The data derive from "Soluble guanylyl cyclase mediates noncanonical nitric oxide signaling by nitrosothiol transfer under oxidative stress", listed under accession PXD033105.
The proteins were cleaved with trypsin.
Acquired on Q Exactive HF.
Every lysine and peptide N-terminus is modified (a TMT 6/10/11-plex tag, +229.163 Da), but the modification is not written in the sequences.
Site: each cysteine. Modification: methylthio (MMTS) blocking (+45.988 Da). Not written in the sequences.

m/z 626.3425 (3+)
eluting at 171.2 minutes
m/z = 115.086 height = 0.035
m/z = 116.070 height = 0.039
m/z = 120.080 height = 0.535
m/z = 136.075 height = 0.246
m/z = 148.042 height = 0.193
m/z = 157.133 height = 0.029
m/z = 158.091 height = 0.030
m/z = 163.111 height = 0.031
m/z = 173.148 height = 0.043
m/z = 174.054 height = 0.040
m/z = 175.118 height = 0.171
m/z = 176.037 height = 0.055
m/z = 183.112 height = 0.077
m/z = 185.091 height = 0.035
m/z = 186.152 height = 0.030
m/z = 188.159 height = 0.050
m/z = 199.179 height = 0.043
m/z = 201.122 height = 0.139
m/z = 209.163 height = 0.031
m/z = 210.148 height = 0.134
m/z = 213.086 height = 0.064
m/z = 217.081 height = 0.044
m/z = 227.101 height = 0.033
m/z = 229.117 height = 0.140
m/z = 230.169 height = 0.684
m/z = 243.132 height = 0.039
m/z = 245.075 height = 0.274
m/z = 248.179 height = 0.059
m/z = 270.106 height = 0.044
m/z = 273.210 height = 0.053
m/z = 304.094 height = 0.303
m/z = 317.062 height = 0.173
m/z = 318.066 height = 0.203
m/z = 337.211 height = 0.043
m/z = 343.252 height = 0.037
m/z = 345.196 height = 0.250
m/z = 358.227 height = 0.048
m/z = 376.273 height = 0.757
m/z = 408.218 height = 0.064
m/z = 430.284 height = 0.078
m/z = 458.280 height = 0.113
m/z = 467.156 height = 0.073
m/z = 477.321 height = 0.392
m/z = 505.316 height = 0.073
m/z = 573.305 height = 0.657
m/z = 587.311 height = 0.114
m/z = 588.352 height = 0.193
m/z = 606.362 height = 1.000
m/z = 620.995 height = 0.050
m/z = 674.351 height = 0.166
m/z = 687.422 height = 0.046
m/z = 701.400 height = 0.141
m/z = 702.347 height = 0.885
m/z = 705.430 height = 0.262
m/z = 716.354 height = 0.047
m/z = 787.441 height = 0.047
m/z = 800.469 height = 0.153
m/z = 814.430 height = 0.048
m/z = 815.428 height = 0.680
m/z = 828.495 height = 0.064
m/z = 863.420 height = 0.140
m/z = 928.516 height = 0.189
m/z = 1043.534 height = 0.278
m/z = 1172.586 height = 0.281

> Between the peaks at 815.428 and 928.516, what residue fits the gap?
With a residue mass of 113.084, leucine or isoleucine (L/I) matches the gap of 113.088.

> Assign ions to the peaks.
201.122  int LD-CO
217.081  int DE-CO
229.117  int LD
230.169  tag ion
243.132  int EL
245.075  int DE
345.196  b1
376.273  y1
430.284  a2
458.280  b2
477.321  y2
573.305  b3
588.352  y3-H2O
606.362  y3
674.351  a4
687.422  y4-H2O
702.347  b4
705.430  y4
787.441  a5
815.428  b5
928.516  b6
1043.534  b7
1172.586  b8

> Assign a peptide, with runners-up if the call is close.
DLDELLDEVETK
Confidence: 99%
Alternative assignments: -